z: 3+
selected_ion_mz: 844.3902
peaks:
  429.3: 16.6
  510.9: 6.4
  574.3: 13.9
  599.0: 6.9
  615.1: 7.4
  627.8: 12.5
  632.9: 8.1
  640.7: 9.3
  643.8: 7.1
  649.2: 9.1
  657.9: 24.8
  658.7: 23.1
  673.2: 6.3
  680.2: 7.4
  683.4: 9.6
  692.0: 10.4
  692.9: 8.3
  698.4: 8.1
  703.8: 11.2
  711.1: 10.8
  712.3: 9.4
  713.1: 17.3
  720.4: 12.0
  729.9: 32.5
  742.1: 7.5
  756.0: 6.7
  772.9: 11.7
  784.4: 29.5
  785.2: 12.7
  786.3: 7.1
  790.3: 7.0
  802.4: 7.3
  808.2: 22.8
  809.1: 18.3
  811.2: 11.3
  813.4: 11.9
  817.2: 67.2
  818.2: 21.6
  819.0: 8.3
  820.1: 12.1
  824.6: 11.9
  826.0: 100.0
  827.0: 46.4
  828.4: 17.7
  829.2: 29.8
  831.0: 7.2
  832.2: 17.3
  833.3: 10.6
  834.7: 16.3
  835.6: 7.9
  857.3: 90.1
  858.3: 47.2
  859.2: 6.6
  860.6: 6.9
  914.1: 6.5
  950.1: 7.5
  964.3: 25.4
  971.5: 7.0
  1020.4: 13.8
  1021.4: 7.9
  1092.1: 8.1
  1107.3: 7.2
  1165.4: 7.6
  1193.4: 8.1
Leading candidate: VSGHC(+47.98)TAIFQC(+57.02)DGSYPSVSGAVLK
Chance of being right: 0.85
Mods: trioxidation on C5 and carbamidomethylation on C11
Molecular formula: C107H167N29O38S2
Share of listed intensity explained: 40%
Precursor neutral mass: 2530.149 Da
Peak labels: 429.3 [y9^2], 510.9 [y10^2], 574.3 [y6], 615.1 [b6-18], 632.9 [b6], 640.7 [y13^2], 673.2 [y7], 713.1 [b13^2], 720.4 [y14^2], 756.0 [b14^2], 784.4 [y15^2], 817.2 [b8], 818.2 [b8 isotope], 857.3 [y9], 858.3 [y9 isotope], 950.1 [y18^2], 964.3 [b9], 1020.4 [y10], 1021.4 [y10 isotope], 1092.1 [b10], 1107.3 [y11]

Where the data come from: The specimen is from Ceratopteris richardii. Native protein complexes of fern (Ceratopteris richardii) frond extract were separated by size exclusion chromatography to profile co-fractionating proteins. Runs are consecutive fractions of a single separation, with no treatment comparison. Sample conditions: run type: fraction series; material: frond extract; extract: native extract, size exclusion chromatography. The enzyme used for digestion was trypsin. Recorded on Orbitrap Fusion. Low-resolution MS/MS; allow 0.5 m/z on fragment masses.